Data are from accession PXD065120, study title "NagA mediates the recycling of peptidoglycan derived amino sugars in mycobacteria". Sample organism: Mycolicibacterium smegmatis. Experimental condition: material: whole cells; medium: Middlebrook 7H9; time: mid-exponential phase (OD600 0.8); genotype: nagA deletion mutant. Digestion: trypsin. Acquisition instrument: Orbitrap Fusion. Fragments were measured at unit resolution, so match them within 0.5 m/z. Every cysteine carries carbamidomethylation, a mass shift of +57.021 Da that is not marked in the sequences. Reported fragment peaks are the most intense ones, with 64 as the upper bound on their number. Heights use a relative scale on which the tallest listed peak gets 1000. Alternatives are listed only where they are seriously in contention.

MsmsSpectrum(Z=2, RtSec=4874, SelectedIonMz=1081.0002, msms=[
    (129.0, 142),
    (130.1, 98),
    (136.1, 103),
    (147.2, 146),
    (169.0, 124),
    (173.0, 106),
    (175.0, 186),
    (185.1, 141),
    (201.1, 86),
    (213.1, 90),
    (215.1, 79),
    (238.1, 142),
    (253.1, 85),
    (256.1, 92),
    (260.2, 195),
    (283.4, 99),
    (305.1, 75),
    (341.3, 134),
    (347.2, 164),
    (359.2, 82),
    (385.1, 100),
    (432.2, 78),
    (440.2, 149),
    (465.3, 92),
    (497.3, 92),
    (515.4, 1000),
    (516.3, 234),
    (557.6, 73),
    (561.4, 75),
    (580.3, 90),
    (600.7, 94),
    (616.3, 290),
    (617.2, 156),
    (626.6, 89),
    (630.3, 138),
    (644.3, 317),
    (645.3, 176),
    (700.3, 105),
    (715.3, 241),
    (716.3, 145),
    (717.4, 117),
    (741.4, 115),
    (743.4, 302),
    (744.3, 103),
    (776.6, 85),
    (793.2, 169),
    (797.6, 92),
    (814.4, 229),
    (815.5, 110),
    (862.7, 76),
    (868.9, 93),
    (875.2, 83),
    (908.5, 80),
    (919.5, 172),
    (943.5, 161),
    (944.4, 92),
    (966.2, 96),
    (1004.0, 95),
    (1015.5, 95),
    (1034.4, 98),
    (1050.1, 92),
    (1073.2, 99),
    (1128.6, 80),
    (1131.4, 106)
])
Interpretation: YDLDHVAEALDSDSDPASLK 0.99
Elemental formula: C92H141N23O37; Theoretical neutral mass: 2159.9859 Da; Backbone bonds with an ion: 11 of 19; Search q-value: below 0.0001; Precursor neutral mass: 2159.986 Da; Order not fixed by the main ion series: Y1-H5, A9-L10, S12-S14, P16-A17
Annotated peaks:
- y1-H2O+, 129.0
- y1+, 147.2
- y2+, 260.2
- y3+, 347.2
- y5-H2O+, 497.3
- y5+, 515.4
- y5+ M+1, 516.3
- a5+, 616.3
- y6+, 630.3
- b5+, 644.3
- b5+ M+1, 645.3
- y7-NH3+, 700.3
- a6+, 715.3
- b6+, 743.4
- b6+ M+1, 744.3
- b7+, 814.4
- b7+ M+1, 815.5
- y9+, 919.5
- b8+, 943.5
- b8+ M+1, 944.4
- y10+, 1034.4